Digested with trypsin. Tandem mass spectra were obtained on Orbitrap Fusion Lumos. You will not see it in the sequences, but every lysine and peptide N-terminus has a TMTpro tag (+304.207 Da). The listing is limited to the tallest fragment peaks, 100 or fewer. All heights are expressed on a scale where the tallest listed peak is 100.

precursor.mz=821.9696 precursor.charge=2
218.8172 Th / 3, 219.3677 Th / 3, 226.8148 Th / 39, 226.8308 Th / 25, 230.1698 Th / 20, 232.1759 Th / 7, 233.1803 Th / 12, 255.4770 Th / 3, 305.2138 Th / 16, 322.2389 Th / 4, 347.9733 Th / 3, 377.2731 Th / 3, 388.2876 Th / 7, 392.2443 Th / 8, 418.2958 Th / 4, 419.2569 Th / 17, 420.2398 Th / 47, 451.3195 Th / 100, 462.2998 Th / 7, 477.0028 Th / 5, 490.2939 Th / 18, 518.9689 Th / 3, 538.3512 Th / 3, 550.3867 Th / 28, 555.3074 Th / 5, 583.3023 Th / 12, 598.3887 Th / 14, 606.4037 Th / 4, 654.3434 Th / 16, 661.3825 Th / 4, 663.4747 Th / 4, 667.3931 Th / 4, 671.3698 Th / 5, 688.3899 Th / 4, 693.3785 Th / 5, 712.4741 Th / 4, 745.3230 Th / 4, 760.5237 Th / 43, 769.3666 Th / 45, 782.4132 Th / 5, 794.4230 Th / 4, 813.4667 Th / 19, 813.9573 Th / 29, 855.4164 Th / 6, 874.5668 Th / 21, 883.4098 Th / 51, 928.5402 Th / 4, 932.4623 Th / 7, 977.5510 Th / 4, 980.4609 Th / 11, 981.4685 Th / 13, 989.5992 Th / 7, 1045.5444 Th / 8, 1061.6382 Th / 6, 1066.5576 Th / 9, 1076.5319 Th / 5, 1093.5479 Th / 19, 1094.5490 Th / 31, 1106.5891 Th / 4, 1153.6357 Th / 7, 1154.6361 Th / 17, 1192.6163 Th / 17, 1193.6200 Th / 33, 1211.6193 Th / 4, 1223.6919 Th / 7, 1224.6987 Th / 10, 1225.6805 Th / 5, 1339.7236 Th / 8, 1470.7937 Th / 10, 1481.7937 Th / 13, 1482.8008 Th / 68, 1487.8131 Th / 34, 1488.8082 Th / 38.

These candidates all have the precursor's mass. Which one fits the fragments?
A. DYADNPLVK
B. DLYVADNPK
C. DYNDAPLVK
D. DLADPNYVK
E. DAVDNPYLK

The peptide is DYADNPLVK (A). Per candidate, the matched b and y ions number 15 for A, 4 for B, 11 for C, 6 for D and 4 for E.

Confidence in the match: near certain, 99%
Peak identities: tag ion 305.2138; a1 392.2443; b1 420.2398; y1 451.3195; y2 550.3867; a2 555.3074; b2 583.3023; b3 654.3434; y3 663.4747; y4 760.5237; b4 769.3666; a5 855.4164; y5 874.5668; b5 883.4098; b6 980.4609; b6 13C 981.4685; y6 989.5992; b7 1093.5479; b8 1192.6163; y8 1223.6919; y8 13C 1224.6987